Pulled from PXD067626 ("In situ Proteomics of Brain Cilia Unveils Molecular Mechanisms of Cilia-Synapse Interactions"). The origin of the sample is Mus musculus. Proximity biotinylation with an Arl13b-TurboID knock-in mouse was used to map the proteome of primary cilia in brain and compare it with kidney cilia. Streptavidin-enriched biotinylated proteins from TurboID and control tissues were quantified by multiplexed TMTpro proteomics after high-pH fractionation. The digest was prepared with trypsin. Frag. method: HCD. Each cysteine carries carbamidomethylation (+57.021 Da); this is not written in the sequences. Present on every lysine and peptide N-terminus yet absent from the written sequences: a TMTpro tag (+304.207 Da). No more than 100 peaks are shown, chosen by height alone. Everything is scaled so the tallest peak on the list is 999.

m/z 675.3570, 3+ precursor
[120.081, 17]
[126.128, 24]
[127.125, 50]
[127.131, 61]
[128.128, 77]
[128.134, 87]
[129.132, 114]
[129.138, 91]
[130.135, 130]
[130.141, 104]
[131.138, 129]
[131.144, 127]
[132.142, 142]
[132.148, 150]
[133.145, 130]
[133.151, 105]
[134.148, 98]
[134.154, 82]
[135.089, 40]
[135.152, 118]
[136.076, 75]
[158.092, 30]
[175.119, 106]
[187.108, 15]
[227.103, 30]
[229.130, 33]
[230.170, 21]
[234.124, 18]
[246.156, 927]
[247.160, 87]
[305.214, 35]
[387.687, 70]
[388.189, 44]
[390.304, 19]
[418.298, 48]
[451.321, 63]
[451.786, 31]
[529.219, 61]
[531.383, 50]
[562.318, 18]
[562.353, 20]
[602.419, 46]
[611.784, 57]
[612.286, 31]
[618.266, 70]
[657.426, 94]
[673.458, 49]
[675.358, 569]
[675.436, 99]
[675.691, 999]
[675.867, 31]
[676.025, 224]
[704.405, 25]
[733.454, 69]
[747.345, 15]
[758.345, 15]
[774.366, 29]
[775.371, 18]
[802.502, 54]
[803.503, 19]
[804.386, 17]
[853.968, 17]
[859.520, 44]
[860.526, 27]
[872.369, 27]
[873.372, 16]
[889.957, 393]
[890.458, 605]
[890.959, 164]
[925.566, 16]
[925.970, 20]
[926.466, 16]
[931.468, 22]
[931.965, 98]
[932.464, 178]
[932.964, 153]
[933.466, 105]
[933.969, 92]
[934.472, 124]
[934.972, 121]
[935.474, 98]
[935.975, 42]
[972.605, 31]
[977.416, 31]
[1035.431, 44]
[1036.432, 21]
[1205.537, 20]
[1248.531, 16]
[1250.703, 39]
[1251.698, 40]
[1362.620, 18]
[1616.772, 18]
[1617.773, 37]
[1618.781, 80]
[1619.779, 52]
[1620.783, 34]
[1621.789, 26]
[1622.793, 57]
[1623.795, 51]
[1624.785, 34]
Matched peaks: 175.119: y1 +R; 246.156: y2 +A; 618.266: y5 +PCD; 774.366: y6 +R; 387.687: y6 2+; 611.784: y10 2+; 747.345: y13 2+ +AAE; 418.298: b1 +L; 531.383: b2 +L; 602.419: b3 +A; 673.458: b4 +A; 802.502: b5 +E; 859.520: b6 +G; 972.605: b7 +L; 1250.703: b9 +YD; 889.957: b13 2+; 158.092: y1-NH3; 229.130: y2-NH3; 872.369: y7-NH3; 1035.431: y8-NH3; 1205.537: y10-NH3; 390.304: a1; 675.358: parent 3+; 529.219: DRPC internal; 136.076: imm Y; 305.214: whole tag; 126.128: tag reporter; 127.125: tag reporter; 127.131: tag reporter; 128.128: tag reporter; 128.134: tag reporter; 129.132: tag reporter; 129.138: tag reporter; 130.135: tag reporter; 130.141: tag reporter; 131.138: tag reporter; 131.144: tag reporter; 132.142: tag reporter; 132.148: tag reporter; 133.145: tag reporter; 133.151: tag reporter; 134.148: tag reporter; 134.154: tag reporter; 135.152: tag reporter; 247.160: y2 13C; 388.189: y6 2+ 13C; 612.286: y10 2+ 13C; 675.691: parent 3+ 13C; 676.025: parent 3+ 13C2; 775.371: y6 13C; 803.503: b5 13C; 860.526: b6 13C; 873.372: y7-NH3 13C; 890.458: b13 2+ 13C; 890.959: b13 2+ 13C2; 1036.432: y8-NH3 13C; 1251.698: b9 13C
Interpretation: LLAAEGLYDRPCDAR - very high, 99%
Mods: only the fixed ones | Mass error: +0.5 ppm | Share of listed intensity explained: 76% | Bond coverage: 11 of 14 | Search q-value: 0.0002 | Organism: Mus musculus | Residues the ladder does not order: Y8-D9, P11-D13